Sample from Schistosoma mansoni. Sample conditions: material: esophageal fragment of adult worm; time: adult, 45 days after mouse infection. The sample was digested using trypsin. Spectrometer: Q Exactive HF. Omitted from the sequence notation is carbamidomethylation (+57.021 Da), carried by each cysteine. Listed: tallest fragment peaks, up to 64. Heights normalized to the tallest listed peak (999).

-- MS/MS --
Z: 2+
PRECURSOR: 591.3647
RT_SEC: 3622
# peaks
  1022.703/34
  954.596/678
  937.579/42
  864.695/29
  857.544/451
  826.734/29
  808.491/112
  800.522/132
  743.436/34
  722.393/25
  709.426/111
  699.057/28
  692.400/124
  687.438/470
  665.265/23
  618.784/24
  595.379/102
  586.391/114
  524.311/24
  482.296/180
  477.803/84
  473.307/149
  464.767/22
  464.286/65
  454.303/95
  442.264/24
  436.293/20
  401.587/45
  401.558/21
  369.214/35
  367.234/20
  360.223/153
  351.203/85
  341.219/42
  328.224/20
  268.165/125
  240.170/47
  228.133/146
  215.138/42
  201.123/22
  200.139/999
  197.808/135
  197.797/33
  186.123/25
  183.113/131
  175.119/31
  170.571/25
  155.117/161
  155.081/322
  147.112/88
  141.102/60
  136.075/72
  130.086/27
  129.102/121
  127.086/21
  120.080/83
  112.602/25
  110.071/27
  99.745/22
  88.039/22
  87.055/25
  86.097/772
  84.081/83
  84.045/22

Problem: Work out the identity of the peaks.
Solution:
| m/z | ion |
|---|---|
| 84.081 | immonium K-NH3 |
| 86.097 | immonium L/I |
| 87.055 | a1 |
| 127.086 | internal PG-CO |
| 129.102 | y1-H2O |
| 130.086 | y1-NH3 |
| 147.112 | y1 |
| 155.081 | internal PG |
| 200.139 | a2 |
| 215.138 | internal IT |
| 228.133 | b2 |
| 268.165 | internal IPG |
| 328.224 | internal ITL |
| 341.219 | internal LIN |
| 360.223 | y3 |
| 369.214 | internal PGIT |
| 442.264 | internal TLIN |
| 473.307 | y4 |
| 477.803 | y9^2 |
| 482.296 | internal PGITL |
| 586.391 | y5 |
| 595.379 | internal PGITLI |
| 687.438 | y6 |
| 692.400 | b7-NH3 |
| 709.426 | b7 |
| 800.522 | y7 |
| 857.544 | y8 |
| 954.596 | y9 |

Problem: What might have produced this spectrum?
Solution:
#1 NIPGITLINVK (prob. 99%)

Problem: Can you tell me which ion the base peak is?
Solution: What appears at m/z 200.139 is a2, namely the first 2 residues (NI), charge 1+, minus CO.